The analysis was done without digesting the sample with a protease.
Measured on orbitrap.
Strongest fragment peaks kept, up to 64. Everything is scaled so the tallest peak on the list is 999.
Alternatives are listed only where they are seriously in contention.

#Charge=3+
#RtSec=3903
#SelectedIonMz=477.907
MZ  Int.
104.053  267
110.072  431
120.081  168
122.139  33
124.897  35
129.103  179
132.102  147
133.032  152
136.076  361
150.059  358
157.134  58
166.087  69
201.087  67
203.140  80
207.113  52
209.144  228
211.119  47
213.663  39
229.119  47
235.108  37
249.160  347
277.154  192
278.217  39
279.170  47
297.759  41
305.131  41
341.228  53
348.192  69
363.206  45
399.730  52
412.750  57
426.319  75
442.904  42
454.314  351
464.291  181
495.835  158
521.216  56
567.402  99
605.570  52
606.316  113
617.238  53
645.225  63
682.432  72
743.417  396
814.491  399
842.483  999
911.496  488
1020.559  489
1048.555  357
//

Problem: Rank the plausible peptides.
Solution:
1. ARILLDNDHYAM 99%

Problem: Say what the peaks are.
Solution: 104.053 [imm M]; 110.072 [imm H]; 136.076 [imm Y]; 150.059 [y1]; 211.119 [b2-NH3]; 341.228 [b3]; 426.319 [a4]; 454.314 [b4]; 521.216 [y4]; 567.402 [b5]; 606.316 [b10++]; 682.432 [b6]; 911.496 [b8]; 1020.559 [a9]; 1048.555 [b9]

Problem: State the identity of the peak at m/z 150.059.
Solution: The annotation at m/z 150.059 is y1, which stands for the last residue (M), charge 1+.